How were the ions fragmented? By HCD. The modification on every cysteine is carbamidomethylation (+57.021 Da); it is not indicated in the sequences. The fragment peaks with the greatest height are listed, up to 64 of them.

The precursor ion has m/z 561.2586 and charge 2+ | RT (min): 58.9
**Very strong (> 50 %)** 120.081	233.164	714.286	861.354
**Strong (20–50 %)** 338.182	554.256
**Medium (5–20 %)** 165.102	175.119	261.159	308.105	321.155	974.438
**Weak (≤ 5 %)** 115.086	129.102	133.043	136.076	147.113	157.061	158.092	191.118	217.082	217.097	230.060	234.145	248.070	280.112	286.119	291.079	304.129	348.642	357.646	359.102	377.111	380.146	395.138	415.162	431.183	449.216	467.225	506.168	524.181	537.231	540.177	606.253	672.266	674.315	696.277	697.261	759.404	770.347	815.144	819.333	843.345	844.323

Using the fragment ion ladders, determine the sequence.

Charge 2+ and m/z 561.2586 put the neutral mass of the precursor at 1120.503 Da.

From a start of water plus a proton (19.018), the y ions read from the C-terminal end:
y1 175.119: +156.101 = R
y2 338.182: +163.063 = Y
y3 467.225: +129.043 = E
y4 554.256: +87.031 = S
y5 714.286: +160.030 = C(+57.02)
y6 861.354: +147.068 = F
y7 974.438: +113.084 = L/I
Subtract the last y ion from the whole peptide (MH+): 147.07 = F

The spectrum matches FLFCSEYR, whose calculated mass is 1120.501 Da. These steps cannot tell L from I.

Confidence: near certain, 99%
Peak assignments: 175.119: y1; 338.182: y2; 467.225: y3; 554.256: y4; 714.286: y5; 357.646: y5++; 861.354: y6; 431.183: y6++; 974.438: y7; 261.159: b2; 158.092: y1-NH3; 321.155: y2-NH3; 449.216: y3-H2O; 537.231: y4-NH3; 696.277: y5-H2O; 697.261: y5-NH3; 348.642: y5-H2O++; 843.345: y6-H2O; 844.323: y6-NH3; 233.164: a2; 217.082: int(SE); 230.060: int(CS-H2O); 248.070: int(CS); 280.112: int(FC-CO); 308.105: int(FC); 359.102: int(CSE-H2O); 377.111: int(CSE); 380.146: int(SEY); 395.138: int(FCS); 524.181: int(FCSE); 540.177: int(CSEY); 120.081: immonium F; 133.043: immonium C(cam); 136.076: immonium Y